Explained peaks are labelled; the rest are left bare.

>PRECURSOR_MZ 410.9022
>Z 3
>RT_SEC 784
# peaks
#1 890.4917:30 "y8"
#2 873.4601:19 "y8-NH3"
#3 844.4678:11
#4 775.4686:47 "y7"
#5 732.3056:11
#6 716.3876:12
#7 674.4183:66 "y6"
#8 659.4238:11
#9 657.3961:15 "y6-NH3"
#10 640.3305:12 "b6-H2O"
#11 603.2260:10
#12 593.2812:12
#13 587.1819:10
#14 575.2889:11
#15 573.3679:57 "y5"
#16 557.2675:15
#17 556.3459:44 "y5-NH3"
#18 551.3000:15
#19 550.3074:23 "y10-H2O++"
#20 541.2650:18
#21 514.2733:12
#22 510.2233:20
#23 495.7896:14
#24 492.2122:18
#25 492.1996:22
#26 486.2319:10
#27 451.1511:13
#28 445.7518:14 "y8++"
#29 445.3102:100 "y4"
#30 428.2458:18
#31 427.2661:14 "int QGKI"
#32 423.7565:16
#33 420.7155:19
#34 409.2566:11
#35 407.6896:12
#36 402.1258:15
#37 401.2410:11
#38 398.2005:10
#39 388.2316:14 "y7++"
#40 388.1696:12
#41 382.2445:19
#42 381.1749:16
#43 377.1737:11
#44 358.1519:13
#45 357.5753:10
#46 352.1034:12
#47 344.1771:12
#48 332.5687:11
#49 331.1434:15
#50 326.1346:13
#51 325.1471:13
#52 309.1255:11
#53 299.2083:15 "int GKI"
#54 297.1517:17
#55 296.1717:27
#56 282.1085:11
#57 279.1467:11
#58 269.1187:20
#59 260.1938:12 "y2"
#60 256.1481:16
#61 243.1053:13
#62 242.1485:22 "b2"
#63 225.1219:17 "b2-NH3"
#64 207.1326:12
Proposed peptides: {"LQVDTTQGKIK": 0.90}
Modified residues: none
Formula: C53H95N15O18
Monoisotopic mass: 1229.6980 Da
Mass error: -10.7 ppm
Matched intensity: 44%
Cleavages seen: 7 of 10
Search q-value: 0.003
Precursor neutral mass: 1229.685 Da
Order taken from the database: L1-Q2, G8-K9, I10-K11

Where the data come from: The instrument in this experiment was timsTOF Pro.